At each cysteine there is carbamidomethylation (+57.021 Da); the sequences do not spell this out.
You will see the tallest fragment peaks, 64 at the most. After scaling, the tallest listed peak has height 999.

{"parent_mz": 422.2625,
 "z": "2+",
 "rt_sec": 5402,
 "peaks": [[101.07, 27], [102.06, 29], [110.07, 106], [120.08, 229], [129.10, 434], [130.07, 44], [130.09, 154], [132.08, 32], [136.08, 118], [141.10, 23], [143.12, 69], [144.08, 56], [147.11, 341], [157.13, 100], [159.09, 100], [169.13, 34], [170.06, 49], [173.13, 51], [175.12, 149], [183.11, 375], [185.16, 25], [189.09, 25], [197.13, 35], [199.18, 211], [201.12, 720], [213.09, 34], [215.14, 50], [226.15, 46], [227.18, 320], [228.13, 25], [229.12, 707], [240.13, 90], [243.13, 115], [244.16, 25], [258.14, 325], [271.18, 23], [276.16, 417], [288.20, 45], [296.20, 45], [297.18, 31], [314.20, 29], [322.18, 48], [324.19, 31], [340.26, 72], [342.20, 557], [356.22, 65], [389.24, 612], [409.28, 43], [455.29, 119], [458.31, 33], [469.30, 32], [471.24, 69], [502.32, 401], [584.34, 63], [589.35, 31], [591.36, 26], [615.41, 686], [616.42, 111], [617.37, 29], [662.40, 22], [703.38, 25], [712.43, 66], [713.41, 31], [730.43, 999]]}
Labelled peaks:
- immonium E, 102.06
- y_1-H2O, 129.10
- y_1-NH3, 130.09
- y_1, 147.11
- internal LL-CO, 199.18
- a_2, 201.12
- internal LE-CO, 215.14
- internal LL, 227.18
- b_2, 229.12
- internal LE, 243.13
- y_2-H2O, 258.14
- y_2, 276.16
- a_3, 314.20
- b_3-H2O, 324.19
- internal LLL, 340.26
- b_3, 342.20
- internal LLE, 356.22
- y_3, 389.24
- b_4, 455.29
- internal LLLE, 469.30
- y_4, 502.32
- y_5, 615.41
- y_6-H2O, 712.43
- y_6-NH3, 713.41
- y_6, 730.43
Sequence: LDLLLEK (fairly confident)
Modifications: none
Elemental formula: C39H70N8O12
Precursor mass error: -1.0 ppm
Intensity explained: 75%
Residues the ladder does not order: none

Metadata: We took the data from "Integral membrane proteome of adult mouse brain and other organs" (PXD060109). Material from Mus musculus was analysed. Experimental condition: genotype: wild type; material: bladder; extract: integral membrane fraction (carbonate-extracted); time: adult. Peptides were produced with trypsin as the protease.